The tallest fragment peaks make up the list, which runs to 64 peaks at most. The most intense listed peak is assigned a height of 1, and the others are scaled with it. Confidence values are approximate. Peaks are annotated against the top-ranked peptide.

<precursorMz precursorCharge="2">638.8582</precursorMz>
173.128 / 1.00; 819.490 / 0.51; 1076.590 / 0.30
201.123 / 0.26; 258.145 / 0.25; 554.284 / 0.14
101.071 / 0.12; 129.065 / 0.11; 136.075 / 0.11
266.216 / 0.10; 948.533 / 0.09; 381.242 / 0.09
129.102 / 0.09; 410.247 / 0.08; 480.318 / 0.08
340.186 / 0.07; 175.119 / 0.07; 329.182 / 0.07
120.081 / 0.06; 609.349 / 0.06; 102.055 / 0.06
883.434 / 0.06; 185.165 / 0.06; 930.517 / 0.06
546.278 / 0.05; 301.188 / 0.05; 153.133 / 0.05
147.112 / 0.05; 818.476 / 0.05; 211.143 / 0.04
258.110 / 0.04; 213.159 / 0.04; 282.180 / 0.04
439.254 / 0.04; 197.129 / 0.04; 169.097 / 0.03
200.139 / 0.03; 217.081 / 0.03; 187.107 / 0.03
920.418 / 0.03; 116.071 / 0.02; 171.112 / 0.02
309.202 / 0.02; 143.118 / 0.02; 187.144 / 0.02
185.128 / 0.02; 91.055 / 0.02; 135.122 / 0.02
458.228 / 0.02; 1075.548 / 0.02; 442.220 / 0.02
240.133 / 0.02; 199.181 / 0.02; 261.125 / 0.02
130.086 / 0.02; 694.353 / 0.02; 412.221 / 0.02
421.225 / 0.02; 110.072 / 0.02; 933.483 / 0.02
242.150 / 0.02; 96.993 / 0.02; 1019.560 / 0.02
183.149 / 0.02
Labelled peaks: y1+ +K[+6.0201] = 153.133 | y2+ +L = 266.216 | y3+ +D = 381.242 | y5+ +EV = 609.349 | y7+ +PL = 819.490 | y7++ = 410.247 | y8+ +E = 948.533 | y9+ +A = 1019.560 | y10+ +G = 1076.590 | b2+ +SL = 201.123 | b3+ +G = 258.145 | b4+ +A = 329.182 | b5+ +E = 458.228 | y1-H2O+ = 135.122 | y8-H2O+ = 930.517 | b3-H2O+ = 240.133 | a2+ = 173.128 | a4+ = 301.188 | internal-GA-CO = 101.071 | internal-GA = 129.065 | internal-LG-CO = 143.118 | internal-LG = 171.112 | internal-PL-CO = 183.149 | internal-PL = 211.143 | internal-LGA = 242.150 | internal-GAE = 258.110 | internal-EPL = 340.186 | internal-PLEV = 439.254 | internal-PLEVD = 554.284 | imm(E) = 102.055
Best match: SLGAEPLEVDLK[+6.0201], probability 0.99
Calculated monoisotopic mass: 1275.7018 Da; Mass error: +0.1 ppm; Bonds covered: 8 of 11; Protein match: NAD(P) transhydrogenase, mitochondrial (Nnt, Q61941); Protein positions: 268-279; Neutral mass: 1275.702 Da

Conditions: The specimen is from Mus musculus. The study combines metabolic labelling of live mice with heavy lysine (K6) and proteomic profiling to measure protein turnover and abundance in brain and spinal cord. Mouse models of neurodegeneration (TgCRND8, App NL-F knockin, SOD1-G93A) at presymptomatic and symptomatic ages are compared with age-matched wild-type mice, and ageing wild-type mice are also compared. Experimental condition: medium: heavy lysine (13C6-lysine) diet. Digest: trypsin. The instrument was Q Exactive, and the fragmentation method was HCD.